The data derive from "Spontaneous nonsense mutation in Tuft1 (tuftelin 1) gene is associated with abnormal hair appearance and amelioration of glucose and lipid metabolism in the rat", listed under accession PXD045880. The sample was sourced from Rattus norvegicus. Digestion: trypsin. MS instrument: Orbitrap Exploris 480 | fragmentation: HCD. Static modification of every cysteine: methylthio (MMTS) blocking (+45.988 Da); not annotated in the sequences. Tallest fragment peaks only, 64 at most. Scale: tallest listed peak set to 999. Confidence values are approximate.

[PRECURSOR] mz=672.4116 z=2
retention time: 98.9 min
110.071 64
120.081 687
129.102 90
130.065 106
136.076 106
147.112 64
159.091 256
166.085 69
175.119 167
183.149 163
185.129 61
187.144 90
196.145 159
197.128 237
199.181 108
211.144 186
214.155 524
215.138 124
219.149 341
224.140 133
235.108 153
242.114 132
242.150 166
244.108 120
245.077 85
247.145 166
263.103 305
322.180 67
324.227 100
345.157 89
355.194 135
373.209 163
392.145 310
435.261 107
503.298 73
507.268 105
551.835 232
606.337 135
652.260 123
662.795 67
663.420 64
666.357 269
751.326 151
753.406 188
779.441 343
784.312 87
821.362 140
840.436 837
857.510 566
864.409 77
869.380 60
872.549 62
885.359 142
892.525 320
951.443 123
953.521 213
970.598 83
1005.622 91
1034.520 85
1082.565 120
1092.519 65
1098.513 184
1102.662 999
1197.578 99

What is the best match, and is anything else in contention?
1) QLPLLLYQVTR [near certain, 99%]

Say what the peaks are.
175.12 = y1; 503.30 = y4; 666.36 = y5; 779.44 = y6; 892.53 = y7; 1102.66 = y9; 551.84 = y9 2+; 242.15 = b2; 224.14 = b2-H2O; 435.26 = b4-NH3; 214.16 = a2; 324.23 = internal LPL; 136.08 = Imm-Y

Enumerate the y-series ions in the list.
y1, y4, y5, y6, y7 and y9.

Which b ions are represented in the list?
b2.

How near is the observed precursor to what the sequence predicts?
Taking 672.4059 as the calculated m/z, the error equals +8.5 ppm.